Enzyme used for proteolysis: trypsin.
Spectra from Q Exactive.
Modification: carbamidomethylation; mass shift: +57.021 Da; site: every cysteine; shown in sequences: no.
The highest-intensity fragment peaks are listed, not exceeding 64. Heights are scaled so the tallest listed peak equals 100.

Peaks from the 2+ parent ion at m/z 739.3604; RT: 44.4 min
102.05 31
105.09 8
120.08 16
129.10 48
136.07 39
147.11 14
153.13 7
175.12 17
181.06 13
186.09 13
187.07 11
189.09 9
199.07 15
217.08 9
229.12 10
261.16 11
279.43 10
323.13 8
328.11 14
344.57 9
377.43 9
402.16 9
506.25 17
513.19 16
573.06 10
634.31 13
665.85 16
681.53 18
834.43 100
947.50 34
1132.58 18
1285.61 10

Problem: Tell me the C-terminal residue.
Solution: K (lysine).

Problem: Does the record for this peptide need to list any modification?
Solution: No.

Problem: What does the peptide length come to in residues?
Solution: Residues: 14.

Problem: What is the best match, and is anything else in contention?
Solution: ESEGQISLQSGTNK
Reliability: 99%

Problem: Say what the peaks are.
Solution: 102.05 is a1 | 129.10 is y1-H2O | 147.11 is y1 | 186.09 is int(GQ) | 187.07 is int(EG) | 189.09 is a2 | 199.07 is b2-H2O | 217.08 is b2 | 261.16 is y2 | 328.11 is b3-H2O | 402.16 is int(SEGQ) | 506.25 is y5 | 513.19 is b5-H2O | 634.31 is y6 | 834.43 is y8 | 947.50 is y9 | 1132.58 is y11

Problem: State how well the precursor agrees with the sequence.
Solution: From the calculated m/z, 739.3601, an error of +0.4 ppm follows.

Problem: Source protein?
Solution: Calponin (MEDL_50332, A0A8S3TXL1), residues 20 to 33.

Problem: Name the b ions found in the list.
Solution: b2.

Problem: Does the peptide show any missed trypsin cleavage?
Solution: Missed cleavages: none.